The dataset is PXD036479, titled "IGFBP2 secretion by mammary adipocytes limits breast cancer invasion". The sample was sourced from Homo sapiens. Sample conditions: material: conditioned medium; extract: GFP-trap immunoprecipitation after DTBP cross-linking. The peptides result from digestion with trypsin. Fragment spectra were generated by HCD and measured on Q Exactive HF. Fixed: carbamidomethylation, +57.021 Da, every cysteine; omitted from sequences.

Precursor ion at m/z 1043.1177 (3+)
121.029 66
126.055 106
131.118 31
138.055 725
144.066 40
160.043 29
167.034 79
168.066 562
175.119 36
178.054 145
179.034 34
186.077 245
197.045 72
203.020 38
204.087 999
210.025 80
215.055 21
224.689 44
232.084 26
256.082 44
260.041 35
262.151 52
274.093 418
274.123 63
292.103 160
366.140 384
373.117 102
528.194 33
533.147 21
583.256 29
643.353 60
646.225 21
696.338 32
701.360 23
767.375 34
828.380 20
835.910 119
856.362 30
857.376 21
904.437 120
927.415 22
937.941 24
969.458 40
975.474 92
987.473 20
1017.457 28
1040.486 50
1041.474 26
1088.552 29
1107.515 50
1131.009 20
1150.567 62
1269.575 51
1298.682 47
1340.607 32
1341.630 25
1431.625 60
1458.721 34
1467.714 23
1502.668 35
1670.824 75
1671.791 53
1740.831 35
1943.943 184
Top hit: LCPDCPLLAPLN[Glycan:HexNAc3Hex3NeuAc1]DSR
Probability: 0.90
PTMs: an N-glycan of composition HexNAc3Hex3NeuAc1 on N12
Intensity explained: 68%
Cleavages seen: 7 of 14
Protein: Alpha-2-HS-glycoprotein (AHSG, P12763)
Protein's organism: Bos taurus
Precursor neutral mass: 3126.331 Da
Order not shown by the fragments: L1-C2, P3-C5, P6-L7, P10-D13
Fragment ions: 175.119: y1, 262.151: y2, 701.360: y6, 1467.714: y13, 274.123: b2, 646.225: b5, 856.362: b7, 969.458: b8, 1040.486: b9, 138.055: HexNAc fragment oxonium, 144.066: HexNAc fragment oxonium, 168.066: HexNAc-2H2O oxonium, 186.077: HexNAc-H2O oxonium, 204.087: HexNAc oxonium, 274.093: NeuAc-H2O oxonium, 292.103: NeuAc oxonium, 366.140: HexHexNAc oxonium, 528.194: Hex2HexNAc oxonium, 1740.831: Y0, 1943.943: Y1, 373.117: internal CPD, 533.147: internal CPDC, 583.256: internal PDCPL, 696.338: internal PDCPLL